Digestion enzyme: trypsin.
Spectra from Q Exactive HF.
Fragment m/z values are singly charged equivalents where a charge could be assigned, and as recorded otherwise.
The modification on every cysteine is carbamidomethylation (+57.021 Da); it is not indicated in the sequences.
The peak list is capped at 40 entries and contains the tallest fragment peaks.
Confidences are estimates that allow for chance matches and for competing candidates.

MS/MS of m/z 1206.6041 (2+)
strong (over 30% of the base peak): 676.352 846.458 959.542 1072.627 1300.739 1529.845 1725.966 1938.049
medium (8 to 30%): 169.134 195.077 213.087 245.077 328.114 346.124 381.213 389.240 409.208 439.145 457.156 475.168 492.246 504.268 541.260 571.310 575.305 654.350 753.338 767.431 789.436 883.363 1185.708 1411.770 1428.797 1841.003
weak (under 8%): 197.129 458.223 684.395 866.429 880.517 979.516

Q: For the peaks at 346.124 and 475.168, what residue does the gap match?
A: That is a gap of 129.044, so it matches glutamate (E) (residue mass 129.043).

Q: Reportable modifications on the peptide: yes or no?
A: Negative.

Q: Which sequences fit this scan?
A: {"ETDEPDPVTQDILIGLTADLEK": "99%"}

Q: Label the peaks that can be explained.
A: 169.134 is int. PV-CO | 197.129 is int. PV | 213.087 is b2-H2O | 245.077 is int. DE | 328.114 is b3-H2O | 346.124 is b3 | 389.240 is y3 | 409.208 is int. PDPV | 457.156 is b4-H2O | 458.223 is int. TQDI | 475.168 is b4 | 504.268 is y4 | 541.260 is int. PVTQD | 575.305 is y5 | 654.350 is int. PVTQDI | 676.352 is y6 | 789.436 is y7 | 846.458 is y8 | 883.363 is b8 | 959.542 is y9 | 1072.627 is y10 | 1185.708 is y11 | 1300.739 is y12 | 1411.770 is y13-NH3 | 1428.797 is y13 | 1529.845 is y14 | 1725.966 is y16 | 1841.003 is y17 | 1938.049 is y18

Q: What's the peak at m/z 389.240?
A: m/z 389.240 is identified as y3, representing the last 3 residues (LEK), charge 1+.